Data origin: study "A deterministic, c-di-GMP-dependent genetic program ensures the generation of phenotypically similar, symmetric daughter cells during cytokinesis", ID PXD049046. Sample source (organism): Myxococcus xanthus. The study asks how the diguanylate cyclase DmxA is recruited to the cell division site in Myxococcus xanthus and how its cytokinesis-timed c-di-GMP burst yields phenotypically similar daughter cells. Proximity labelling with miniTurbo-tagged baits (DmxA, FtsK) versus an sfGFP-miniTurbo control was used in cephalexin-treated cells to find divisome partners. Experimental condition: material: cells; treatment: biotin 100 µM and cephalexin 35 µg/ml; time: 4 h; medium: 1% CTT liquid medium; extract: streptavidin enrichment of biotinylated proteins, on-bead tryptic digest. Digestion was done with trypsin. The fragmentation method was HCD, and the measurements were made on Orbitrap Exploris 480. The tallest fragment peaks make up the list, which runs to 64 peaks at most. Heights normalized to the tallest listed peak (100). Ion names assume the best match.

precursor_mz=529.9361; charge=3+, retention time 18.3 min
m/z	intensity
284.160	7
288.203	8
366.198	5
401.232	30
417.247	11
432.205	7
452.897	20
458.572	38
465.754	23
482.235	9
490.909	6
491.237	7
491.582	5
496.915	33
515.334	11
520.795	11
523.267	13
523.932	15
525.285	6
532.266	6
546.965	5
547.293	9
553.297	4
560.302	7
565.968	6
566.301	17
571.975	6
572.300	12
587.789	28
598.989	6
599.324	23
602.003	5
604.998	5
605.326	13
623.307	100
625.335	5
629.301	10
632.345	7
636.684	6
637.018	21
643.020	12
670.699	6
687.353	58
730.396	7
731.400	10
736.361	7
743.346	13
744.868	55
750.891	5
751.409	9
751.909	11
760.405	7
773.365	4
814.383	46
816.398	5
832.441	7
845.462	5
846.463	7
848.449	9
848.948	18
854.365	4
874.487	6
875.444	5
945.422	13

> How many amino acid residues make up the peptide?
Residues: 13.

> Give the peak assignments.
y6++ 401.232, y3 417.247, y11+++ 458.572, y7++ 465.754, y12+++ 496.915, y8++ 523.267, precursor-H2O+++ 523.932, y9++ 587.789, y10++ 623.307, y11++ 687.353, y12-NH3++ 736.361, y12++ 744.868

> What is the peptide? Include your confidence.
VDKAEDELRDLER, 99%
Probably co-isolated: IMANFGYSR, 2+, precursor 529.76. Ions: y4 482.235, y5 629.301, y6 743.346, y7 814.383, y8 945.422